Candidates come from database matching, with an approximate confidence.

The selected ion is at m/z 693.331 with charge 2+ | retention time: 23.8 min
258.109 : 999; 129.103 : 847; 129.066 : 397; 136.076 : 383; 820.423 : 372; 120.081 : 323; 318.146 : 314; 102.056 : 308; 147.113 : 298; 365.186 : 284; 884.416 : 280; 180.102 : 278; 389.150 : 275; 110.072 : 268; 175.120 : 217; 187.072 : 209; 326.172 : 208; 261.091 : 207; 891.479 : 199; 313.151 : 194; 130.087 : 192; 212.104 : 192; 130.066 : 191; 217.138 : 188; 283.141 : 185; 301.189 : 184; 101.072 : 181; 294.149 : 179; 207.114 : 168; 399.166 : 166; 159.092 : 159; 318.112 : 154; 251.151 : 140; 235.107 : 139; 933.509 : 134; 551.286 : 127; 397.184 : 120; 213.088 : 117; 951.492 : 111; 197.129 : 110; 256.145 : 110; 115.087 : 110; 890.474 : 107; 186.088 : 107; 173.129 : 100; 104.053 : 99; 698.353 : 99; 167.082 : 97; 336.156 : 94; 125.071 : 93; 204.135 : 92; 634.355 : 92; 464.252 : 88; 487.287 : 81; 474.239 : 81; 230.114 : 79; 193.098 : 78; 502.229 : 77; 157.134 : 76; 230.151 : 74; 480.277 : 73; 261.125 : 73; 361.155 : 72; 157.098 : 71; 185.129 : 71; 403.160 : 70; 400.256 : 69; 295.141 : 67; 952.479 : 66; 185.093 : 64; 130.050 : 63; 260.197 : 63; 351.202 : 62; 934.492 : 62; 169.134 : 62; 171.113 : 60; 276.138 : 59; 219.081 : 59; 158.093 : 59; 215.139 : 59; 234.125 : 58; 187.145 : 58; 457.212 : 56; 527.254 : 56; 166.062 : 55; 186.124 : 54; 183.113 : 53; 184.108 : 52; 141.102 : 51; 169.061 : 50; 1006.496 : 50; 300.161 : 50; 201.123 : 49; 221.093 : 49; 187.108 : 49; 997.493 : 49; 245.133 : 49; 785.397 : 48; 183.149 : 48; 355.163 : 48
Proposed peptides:
- AGEMIGEFSVAM[Oxidation]K: fairly high
Modified residues: oxidation on M12; Chemical formula: C59H96N14O20S2; Intensity explained: 48%; Cleavages seen: 10 of 12; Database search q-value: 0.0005; Protein match: Putative Mercuric reductase (NITMOv2_1011, A0A0K2G917); Neutral mass: 1384.647 Da; Residues the ladder does not order: A1-G2, G6-E7
Fragment annotation: [(101.07, "a2+"), (102.06, "Imm-E"), (104.05, "Imm-M"), (120.08, "Imm-F"), (129.07, "b2+"), (129.10, "y1-H2O+"), (130.09, "y1-NH3+"), (147.11, "y1+"), (230.11, "a3+"), (230.15, "y2-CH4SO+"), (258.11, "b3+"), (276.14, "y2-H2O+"), (294.15, "y2+"), (301.19, "y3-CH4SO+"), (318.11, "internal-GEM"), (318.15, "internal-VAM[Oxidation]"), (361.16, "a4+"), (365.19, "y3+"), (389.15, "b4+"), (400.26, "y4-CH4SO+"), (464.25, "y4+"), (474.24, "a5+"), (487.29, "y5-CH4SO+"), (502.23, "b5+"), (551.29, "y5+"), (634.36, "y6-CH4SO+"), (698.35, "y6+"), (820.42, "y8-CH4SO+"), (884.42, "y8+"), (933.51, "y9-CH4SO+"), (997.49, "y9+")]

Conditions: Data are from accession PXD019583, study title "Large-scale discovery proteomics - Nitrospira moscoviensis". The sample derives from Nitrospira moscoviensis. Experimental condition: strain: M-1; genome: NZ_CP011801.1; material: cells; medium: NOB mineral salts medium with nitrite; setting: membrane bioreactor, steady state; extract: membrane protein fraction (DDM solubilised). Digestion was done with trypsin. For these measurements the instrument was Q Exactive.